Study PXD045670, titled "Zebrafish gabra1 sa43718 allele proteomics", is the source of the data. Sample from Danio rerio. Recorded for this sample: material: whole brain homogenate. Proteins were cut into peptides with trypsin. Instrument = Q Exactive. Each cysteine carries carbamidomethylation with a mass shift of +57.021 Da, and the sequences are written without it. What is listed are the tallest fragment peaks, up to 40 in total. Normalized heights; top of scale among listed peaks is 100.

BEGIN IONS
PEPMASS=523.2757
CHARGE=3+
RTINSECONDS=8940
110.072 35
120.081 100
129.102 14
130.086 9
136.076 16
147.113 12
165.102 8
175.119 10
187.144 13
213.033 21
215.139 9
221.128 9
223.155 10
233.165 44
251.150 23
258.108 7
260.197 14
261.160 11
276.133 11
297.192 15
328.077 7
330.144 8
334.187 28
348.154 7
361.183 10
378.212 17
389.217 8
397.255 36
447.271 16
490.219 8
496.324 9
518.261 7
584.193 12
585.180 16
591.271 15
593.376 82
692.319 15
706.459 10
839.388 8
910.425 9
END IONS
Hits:
1) LFQEDNDLPVHLK, very strong
Modifications: none; Explained intensity: 70%; Bond coverage: 9 of 12; Protein: Cytochrome c oxidase subunit 7A2, mitochondrial (cox7a2a, Q504B4); Residues: 34-46; Organism: Danio rerio; Residues the ladder does not order: L1-F2, D5-D7
Peak assignments: H immonium 110.07 | F immonium 120.08 | y1-H2O+ 129.10 | y1-NH3+ 130.09 | y1+ 147.11 | int(HL-CO) 223.16 | a2+ 233.17 | int(HL) 251.15 | int(QE) 258.11 | y2+ 260.20 | b2+ 261.16 | int(FQ) 276.13 | y5++ 297.19 | int(PVH) 334.19 | b3+ 389.22 | y3+ 397.26 | int(LPVH) 447.27 | y4+ 496.32 | b4+ 518.26 | y5+ 593.38 | y6+ 706.46
Probable second peptide in the scan: ITPSYVAFTTEGER/3 at m/z 524.26, with y1+ 175.12 | b2+ 215.14 | y3+ 361.18 | y5+ 591.27 | y6+ 692.32 | y7+ 839.39 | y8+ 910.43